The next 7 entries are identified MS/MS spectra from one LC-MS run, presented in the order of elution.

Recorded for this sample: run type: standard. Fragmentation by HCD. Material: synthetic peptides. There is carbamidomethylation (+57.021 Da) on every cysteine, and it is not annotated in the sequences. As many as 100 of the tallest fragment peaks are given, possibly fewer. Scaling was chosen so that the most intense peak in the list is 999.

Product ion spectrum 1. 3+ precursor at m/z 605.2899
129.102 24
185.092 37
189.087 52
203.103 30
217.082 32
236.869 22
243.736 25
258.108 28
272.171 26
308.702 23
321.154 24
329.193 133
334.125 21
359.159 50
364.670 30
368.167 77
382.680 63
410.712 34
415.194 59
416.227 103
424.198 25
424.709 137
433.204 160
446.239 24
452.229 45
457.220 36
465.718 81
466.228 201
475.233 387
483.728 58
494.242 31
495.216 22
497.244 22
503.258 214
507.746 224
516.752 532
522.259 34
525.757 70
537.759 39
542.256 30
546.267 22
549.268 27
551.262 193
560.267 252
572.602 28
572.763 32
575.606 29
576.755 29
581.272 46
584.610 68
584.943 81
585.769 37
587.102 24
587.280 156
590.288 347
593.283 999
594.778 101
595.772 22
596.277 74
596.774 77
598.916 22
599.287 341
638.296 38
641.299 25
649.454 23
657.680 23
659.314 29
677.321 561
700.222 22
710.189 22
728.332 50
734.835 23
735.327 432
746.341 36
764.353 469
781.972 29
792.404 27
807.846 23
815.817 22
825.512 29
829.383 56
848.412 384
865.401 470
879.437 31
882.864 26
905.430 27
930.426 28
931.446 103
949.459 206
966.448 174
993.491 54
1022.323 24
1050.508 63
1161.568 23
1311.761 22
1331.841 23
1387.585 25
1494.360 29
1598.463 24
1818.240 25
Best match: RTTSSSDLTTSSSSSGPR
Probability correct: 0.99
Mods: none
Precursor neutral mass: 1812.848 Da
Interpreted peaks: 185.092 [TT-H2O internal], 189.087 [TS internal], 203.103 [TT internal], 272.171 [y2+], 329.193 [y3+], 359.159 [b7-H2O++], 368.167 [b7++], 382.680 [y8++], 416.227 [y4+], 424.198 [y9-H2O++], 424.709 [b8++], 433.204 [y9++], 446.239 [b4+], 466.228 [b9-H2O++], 475.233 [b9++], 483.728 [y10++], 503.258 [y5+], 516.752 [b10-H2O++], 525.757 [b10++], 560.267 [b11-H2O++], 590.288 [y6+], 599.287 [prec-H2O+++], 641.299 [y13++], 659.314 [y7-H2O+], 677.321 [y7+], 728.332 [y15++], 735.327 [b7+], 746.341 [y8-H2O+], 764.353 [y8+], 829.383 [y17++], 848.412 [b8+], 865.401 [y9+], 931.446 [b9-H2O+], 949.459 [b9+], 966.448 [y10+], 1050.508 [b10+]

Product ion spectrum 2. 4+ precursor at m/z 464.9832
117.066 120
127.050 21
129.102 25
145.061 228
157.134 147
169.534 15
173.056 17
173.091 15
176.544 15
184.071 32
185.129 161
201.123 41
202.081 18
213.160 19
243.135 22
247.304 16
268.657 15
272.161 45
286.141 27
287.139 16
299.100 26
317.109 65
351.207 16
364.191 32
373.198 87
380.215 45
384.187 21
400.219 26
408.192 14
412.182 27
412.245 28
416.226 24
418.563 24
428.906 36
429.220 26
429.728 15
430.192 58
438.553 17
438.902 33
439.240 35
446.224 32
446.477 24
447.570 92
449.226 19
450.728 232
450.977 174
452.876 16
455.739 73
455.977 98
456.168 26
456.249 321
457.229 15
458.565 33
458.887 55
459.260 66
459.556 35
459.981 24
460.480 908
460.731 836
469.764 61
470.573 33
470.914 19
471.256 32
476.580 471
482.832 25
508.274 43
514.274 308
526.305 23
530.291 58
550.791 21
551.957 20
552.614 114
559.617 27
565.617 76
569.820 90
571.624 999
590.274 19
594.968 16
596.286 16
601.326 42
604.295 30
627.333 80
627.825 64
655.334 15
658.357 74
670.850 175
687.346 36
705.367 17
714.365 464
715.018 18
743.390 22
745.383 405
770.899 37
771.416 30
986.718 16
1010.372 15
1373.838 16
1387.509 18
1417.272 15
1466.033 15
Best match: GSGDISSDSIDHSPAKKR
Probability correct: 0.99
Mods: none
Precursor neutral mass: 1855.904 Da
Interpreted peaks: 117.066 [a2+], 127.050 [b2-H2O+], 145.061 [b2+], 173.056 [GD internal], 184.071 [b3-H2O+], 201.123 [IS internal], 202.081 [b3+], 286.141 [GDI internal], 299.100 [b4-H2O+], 317.109 [b4+], 351.207 [y9+++], 380.215 [y10+++], 412.182 [b5-H2O+], 412.245 [y7++], 418.563 [y11+++], 430.192 [b5+], 447.570 [y12+++], 450.728 [y17++++], 450.977 [y17++++ 13C], 460.480 [prec-H2O++++], 460.731 [prec-NH3++++], 469.764 [y8++], 476.580 [y13+++], 514.274 [y14+++], 526.305 [y9++], 552.614 [y15+++], 569.820 [y10++], 571.624 [y16+++], 627.333 [y11++], 670.850 [y12++], 705.367 [y13-H2O++], 714.365 [y13++], 770.899 [y14++]

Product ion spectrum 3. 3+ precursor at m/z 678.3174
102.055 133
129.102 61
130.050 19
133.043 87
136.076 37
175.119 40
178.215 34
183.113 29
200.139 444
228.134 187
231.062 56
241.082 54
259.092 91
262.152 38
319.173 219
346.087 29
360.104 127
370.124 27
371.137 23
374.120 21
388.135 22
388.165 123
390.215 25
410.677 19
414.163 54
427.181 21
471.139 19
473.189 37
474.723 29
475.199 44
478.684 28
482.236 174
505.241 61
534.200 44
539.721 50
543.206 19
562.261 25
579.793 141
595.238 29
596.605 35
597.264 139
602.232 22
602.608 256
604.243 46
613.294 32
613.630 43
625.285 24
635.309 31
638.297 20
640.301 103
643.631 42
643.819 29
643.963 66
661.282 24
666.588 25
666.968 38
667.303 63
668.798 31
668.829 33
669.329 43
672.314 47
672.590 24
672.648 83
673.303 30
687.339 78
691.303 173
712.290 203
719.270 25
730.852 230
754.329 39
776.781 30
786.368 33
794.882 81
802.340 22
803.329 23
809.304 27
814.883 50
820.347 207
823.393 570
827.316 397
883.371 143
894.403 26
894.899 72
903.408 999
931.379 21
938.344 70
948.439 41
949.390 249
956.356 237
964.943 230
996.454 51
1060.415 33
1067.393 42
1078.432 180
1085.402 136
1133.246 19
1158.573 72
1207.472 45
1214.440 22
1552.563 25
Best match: NLCGQSSQPLNEEGSEKR
Probability correct: 0.99
Mods: only the fixed ones
Precursor neutral mass: 2031.930 Da
Interpreted peaks: 102.055 [immonium E], 133.043 [immonium C(cam)], 175.119 [y1+], 200.139 [a2+], 228.134 [b2+], 371.137 [b3-NH3+], 388.165 [b3+], 427.181 [b4-H2O+], 474.723 [y8++], 579.793 [y10++], 602.608 [y16+++], 635.309 [y11-NH3++], 640.301 [y17+++], 643.819 [y11++], 672.314 [prec-H2O+++], 672.648 [prec-NH3+++], 687.339 [y12++], 730.852 [y13++], 786.368 [y14-NH3++], 794.882 [y14++], 814.883 [y15-NH3++], 823.393 [y15++], 894.403 [y16-H2O++], 894.899 [y16-NH3++], 903.408 [y16++], 948.439 [y8+], 1158.573 [y10+]

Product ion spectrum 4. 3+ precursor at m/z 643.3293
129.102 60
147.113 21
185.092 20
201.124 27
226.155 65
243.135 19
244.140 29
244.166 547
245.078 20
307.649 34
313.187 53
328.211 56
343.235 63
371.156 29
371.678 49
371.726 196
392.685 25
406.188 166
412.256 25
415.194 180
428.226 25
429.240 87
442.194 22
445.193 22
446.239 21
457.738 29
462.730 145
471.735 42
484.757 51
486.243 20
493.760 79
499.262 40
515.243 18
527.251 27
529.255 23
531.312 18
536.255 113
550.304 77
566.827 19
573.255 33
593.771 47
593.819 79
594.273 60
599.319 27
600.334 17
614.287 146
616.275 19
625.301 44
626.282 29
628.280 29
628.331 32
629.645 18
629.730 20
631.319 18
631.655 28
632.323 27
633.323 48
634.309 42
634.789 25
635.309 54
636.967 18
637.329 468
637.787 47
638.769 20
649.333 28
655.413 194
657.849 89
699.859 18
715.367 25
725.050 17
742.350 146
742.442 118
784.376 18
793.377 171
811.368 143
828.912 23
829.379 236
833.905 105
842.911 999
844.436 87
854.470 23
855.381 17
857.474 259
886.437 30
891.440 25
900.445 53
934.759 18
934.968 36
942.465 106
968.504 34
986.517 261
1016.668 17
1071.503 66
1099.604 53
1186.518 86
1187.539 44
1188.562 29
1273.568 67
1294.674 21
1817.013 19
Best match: RSPSADQSLEDSPSKVPK
Probability correct: 0.99
Mods: none
Precursor neutral mass: 1926.966 Da
Interpreted peaks: 129.102 [y1-H2O+], 147.113 [y1+], 185.092 [SP internal], 201.124 [SL internal], 226.155 [y2-H2O+], 243.135 [LE internal], 244.140 [b2+], 244.166 [y2+], 245.078 [ED internal], 307.649 [b6++], 313.187 [PSK internal], 328.211 [y6++], 343.235 [y3+], 371.156 [PSAD internal], 371.678 [b7++], 371.726 [y7++], 406.188 [b8-H2O++], 412.256 [PSKV internal], 415.194 [b8++], 428.226 [b4+], 429.240 [y8++], 445.193 [SLED internal], 462.730 [b9-H2O++], 471.735 [b9++], 484.757 [y9-H2O++], 493.760 [y9++], 499.262 [b5+], 527.251 [b10-H2O++], 536.255 [b10++], 550.304 [y10++], 593.771 [b11++], 593.819 [y11++], 594.273 [b11++ 13C], 614.287 [b6+], 628.280 [b12-H2O++], 637.329 [prec-H2O+++], 649.333 [y12-NH3++], 655.413 [y6+], 657.849 [y12++], 715.367 [y13++], 742.350 [b7+], 742.442 [y7+], 784.376 [b15-H2O++], 793.377 [b15++], 811.368 [b8-H2O+], 829.379 [b8+], 833.905 [b16-H2O++], 842.911 [b16++], 857.474 [y8+], 886.437 [y17++], 891.440 [b17++], 942.465 [b9+], 968.504 [y9-H2O+], 986.517 [y9+], 1071.503 [b10+], 1099.604 [y10+], 1273.568 [b12+]

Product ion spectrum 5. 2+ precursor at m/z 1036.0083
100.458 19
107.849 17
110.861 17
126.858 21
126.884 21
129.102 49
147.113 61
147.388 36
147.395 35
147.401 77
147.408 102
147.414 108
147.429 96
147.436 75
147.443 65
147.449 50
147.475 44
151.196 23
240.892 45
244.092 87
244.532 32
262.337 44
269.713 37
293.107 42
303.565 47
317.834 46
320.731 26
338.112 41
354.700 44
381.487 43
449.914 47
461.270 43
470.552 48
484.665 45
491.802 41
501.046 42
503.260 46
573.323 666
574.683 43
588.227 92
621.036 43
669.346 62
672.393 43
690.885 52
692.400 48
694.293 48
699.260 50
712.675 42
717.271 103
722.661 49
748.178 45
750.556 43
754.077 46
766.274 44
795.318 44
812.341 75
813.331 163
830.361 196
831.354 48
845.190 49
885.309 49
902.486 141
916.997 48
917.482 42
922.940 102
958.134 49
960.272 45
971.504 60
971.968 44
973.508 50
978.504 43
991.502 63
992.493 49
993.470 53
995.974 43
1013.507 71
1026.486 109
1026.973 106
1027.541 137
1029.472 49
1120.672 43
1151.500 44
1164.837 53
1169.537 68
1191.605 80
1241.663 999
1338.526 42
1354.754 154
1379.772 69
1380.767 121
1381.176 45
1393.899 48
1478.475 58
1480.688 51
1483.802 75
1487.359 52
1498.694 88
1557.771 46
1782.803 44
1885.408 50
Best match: DQTNEELPEITEVPESIK
Probability correct: 0.99
Mods: none
Precursor neutral mass: 2070.002 Da
Interpreted peaks: 129.102 [y1-H2O+], 147.113 [y1+], 244.092 [b2+], 573.323 [y5+], 588.227 [b5+], 669.346 [PEITEV internal], 672.393 [y6+], 699.260 [b6-H2O+], 717.271 [b6+], 812.341 [b7-H2O+], 813.331 [b7-NH3+], 830.361 [b7+], 902.486 [y8+], 978.504 [y17++], 1169.537 [b10+], 1241.663 [y11+], 1354.754 [y12+], 1480.688 [b13-H2O+], 1483.802 [y13+], 1498.694 [b13+]

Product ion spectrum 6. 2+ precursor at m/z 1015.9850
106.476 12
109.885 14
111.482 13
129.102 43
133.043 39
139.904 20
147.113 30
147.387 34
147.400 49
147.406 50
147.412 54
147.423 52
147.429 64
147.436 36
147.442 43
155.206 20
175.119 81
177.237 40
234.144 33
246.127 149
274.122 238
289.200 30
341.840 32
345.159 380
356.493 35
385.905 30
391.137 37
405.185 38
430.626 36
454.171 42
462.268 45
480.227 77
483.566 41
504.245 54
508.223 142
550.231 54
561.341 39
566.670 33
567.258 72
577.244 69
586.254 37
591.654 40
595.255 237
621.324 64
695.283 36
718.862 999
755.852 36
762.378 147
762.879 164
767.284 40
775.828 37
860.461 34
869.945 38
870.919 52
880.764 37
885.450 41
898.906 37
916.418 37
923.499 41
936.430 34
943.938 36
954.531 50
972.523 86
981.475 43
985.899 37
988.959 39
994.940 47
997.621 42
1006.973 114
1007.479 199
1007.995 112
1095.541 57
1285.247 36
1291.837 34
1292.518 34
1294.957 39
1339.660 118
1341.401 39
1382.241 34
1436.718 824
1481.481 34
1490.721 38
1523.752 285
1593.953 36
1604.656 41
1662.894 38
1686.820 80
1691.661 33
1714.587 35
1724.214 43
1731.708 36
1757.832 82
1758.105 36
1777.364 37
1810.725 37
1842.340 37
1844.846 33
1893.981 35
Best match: CIAYSPPFGDYAQVSSLR
Probability correct: 0.99
Mods: only the fixed ones
Precursor neutral mass: 2029.955 Da
Interpreted peaks: 133.043 [a1+], 175.119 [y1+], 246.127 [a2+], 274.122 [b2+], 345.159 [b3+], 462.268 [y4+], 480.227 [a4+], 508.223 [b4+], 561.341 [y5+], 567.258 [a5+], 577.244 [b5-H2O+], 595.255 [b5+], 718.862 [y13++], 762.378 [y14++], 762.879 [y14++ 13C], 870.919 [y16-NH3++], 923.499 [y8+], 936.430 [b8+], 1006.973 [prec-H2O++], 1007.479 [prec-NH3++], 1095.541 [y10+], 1339.660 [y12+], 1436.718 [y13+], 1523.752 [y14+], 1686.820 [y15+], 1757.832 [y16+]

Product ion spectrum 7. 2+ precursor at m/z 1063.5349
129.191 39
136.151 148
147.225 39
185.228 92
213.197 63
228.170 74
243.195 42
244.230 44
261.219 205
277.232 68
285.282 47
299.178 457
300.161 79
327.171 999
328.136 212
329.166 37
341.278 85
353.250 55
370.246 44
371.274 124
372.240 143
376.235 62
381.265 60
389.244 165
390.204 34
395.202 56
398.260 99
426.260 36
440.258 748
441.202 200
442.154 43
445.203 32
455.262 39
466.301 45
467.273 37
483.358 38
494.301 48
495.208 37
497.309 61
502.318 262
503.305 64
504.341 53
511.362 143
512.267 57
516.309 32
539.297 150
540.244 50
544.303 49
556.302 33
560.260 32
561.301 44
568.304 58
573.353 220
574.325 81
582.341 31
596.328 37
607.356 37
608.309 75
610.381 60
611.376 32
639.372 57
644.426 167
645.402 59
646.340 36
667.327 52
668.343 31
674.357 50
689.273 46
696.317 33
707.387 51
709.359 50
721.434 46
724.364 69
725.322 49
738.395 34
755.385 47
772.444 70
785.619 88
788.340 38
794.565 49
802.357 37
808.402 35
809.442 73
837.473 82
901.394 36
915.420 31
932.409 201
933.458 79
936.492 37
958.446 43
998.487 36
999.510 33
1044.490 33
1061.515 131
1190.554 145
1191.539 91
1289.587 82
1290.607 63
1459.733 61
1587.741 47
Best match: YYLVQGLVEECQAALQNK
Probability correct: 0.90
Mods: only the fixed ones
Precursor neutral mass: 2125.055 Da
Interpreted peaks: 539.297 [b4+], 556.302 [y5-NH3+], 724.364 [b6+], 772.444 [y7+], 837.473 [b7+], 915.420 [y8-NH3+], 1044.490 [y9-NH3+], 1061.515 [y9+], 1190.554 [y10+], 1459.733 [y13+]